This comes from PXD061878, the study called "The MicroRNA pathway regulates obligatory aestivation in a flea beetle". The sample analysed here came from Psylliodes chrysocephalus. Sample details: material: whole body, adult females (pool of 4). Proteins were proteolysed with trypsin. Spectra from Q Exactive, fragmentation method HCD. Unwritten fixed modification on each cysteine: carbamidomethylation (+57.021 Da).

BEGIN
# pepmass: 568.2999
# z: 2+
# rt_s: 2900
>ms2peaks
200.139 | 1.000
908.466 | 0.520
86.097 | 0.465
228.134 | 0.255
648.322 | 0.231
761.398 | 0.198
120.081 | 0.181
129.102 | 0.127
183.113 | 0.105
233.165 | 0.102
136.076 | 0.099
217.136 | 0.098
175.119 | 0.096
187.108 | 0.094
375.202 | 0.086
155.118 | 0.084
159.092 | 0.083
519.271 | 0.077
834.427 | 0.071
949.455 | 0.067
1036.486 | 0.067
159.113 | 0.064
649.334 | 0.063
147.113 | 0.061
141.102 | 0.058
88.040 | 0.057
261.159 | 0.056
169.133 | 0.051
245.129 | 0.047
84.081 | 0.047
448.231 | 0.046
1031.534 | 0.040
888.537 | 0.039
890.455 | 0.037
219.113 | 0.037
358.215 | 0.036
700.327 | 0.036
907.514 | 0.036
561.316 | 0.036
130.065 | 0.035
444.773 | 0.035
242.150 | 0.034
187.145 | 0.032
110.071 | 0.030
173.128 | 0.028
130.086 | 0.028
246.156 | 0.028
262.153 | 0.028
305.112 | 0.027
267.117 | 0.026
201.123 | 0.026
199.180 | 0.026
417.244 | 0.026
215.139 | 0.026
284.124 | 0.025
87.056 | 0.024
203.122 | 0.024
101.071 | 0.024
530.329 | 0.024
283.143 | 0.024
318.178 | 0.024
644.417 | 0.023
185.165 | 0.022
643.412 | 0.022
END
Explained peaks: y1 +R (175.119), y2 +A (246.156), y4 +CL (519.271), y6 +IE (761.398), y7 +F (908.466), b2 +NI (228.134), b3 +F (375.202), a1 (87.056), a2 (200.139), int(IF-CO) (233.165), int(IF) (261.159), Imm-L/I (86.097), Imm-F (120.081)
Assignment: NIFIECLAR [almost certain, 99%]
PTMs: only the fixed ones
Monoisotopic mass: 1134.5856 Da
Precursor error: -0.3 ppm
Protein match: Tripeptidyl-peptidase 2 (PSYICH_LOCUS4448, A0A9P0CNZ8)
Position in protein: 1135-1143
Protein's organism: Psylliodes chrysocephalus
Neutral mass: 1134.585 Da